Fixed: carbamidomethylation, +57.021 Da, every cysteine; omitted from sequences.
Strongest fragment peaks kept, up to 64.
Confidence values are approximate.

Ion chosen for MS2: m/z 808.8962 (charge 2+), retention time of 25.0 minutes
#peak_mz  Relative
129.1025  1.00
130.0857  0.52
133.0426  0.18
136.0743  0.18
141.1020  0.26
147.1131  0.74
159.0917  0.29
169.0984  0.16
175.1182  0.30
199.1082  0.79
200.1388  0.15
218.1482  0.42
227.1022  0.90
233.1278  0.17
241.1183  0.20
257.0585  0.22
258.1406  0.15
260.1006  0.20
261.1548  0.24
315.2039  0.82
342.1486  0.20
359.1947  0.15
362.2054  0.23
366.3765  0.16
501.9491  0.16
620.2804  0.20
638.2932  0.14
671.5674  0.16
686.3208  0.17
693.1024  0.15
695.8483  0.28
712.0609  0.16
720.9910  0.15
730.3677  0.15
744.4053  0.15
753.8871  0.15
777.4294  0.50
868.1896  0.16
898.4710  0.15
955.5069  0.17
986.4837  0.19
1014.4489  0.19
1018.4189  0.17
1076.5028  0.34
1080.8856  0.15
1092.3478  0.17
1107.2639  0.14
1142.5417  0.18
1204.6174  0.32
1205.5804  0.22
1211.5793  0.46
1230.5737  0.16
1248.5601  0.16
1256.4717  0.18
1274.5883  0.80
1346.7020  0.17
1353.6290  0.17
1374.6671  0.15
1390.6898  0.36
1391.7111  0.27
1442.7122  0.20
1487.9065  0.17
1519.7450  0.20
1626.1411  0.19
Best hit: PEWGTNRLTSCPAK
How sure: confident
PTMs: only the fixed ones | Chemical formula: C69H109N21O22S | Precursor mass error: +0.1 ppm | Cleavages seen: 7 of 13 | Residues the ladder does not order: G4-S10
Identified fragments: 147.1131 is y1 +K; 218.1482 is y2 +A; 315.2039 is y3 +P; 1204.6174 is y11; 1390.6898 is y12 +W; 695.8483 is y12++; 1519.7450 is y13 +E; 227.1022 is b2 +PE; 1142.5417 is b10; 129.1025 is y1-H2O; 130.0857 is y1-NH3; 200.1388 is y2-H2O; 199.1082 is a2; 133.0426 is C(cam) immonium; 159.0917 is W immonium

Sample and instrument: Conditions of this sample: run type: standard. Fragmented by HCD. These are synthetic peptides, not a digest.